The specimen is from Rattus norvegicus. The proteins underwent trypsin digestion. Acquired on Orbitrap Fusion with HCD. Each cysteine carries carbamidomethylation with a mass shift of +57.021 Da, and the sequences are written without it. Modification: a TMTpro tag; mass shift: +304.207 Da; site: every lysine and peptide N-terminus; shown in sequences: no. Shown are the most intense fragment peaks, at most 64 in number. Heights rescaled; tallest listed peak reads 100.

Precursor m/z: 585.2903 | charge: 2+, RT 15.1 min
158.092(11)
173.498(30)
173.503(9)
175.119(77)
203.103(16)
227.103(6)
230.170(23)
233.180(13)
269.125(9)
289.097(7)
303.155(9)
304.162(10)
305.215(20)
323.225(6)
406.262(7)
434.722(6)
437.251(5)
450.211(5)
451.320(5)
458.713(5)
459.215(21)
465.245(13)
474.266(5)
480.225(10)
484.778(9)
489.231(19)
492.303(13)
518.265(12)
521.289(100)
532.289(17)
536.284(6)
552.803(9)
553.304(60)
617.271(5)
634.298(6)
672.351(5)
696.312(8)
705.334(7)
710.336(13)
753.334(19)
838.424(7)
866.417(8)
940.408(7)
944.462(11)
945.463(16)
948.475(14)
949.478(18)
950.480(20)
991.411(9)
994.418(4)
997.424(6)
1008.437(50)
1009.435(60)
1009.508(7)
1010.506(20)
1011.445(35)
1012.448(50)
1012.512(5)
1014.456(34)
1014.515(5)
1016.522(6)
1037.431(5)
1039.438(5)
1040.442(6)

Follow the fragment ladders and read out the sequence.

Precursor (2+) at m/z 585.2903: neutral mass 1168.566 Da.

y fragments, read from the C-terminus, starting with one water and one proton (19.018):
y1 175.119: +156.101 = R
y2 304.162: +129.043 = E
y4 474.266: +170.104 = maybe A + V, or G + L/I; order not shown
y5 634.298: +160.032 = C(+57.02)
y6 705.334: +71.036 = A
Last y ion to whole peptide (MH+): 464.24 = C(+57.02) with the terminal +304.21

We read the b series from the N-terminus, starting from a proton (1.007):
b1 465.245: +464.238 = C(+57.02) with the terminal +304.21
b2 536.284: +71.039 = A
b3 696.312: +160.028 = C(+57.02)
b4 753.334: +57.022 = G
b5 866.417: +113.083 = L/I
From the last b ion to the whole peptide (MH+ - H2O): 285.15 = maybe E + R, or V + W; order not shown

The peptide matched here is CACGIER; its mass is calculated as 1168.565 Da. The steps do not tell L from I, so the letters chosen there are not shown by the ladders.

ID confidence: 98%
What each peak is: {"y1": 175.119, "intact tag": 305.215, "b4": 753.334, "b1": 465.245, "y1-17": 158.092, "y2": 304.162, "b3": 696.312, "b5": 866.417, "a5": 838.424, "y6": 705.334, "b2": 536.284, "y5": 634.298, "y5-17": 617.271, "y4": 474.266, "a1": 437.251}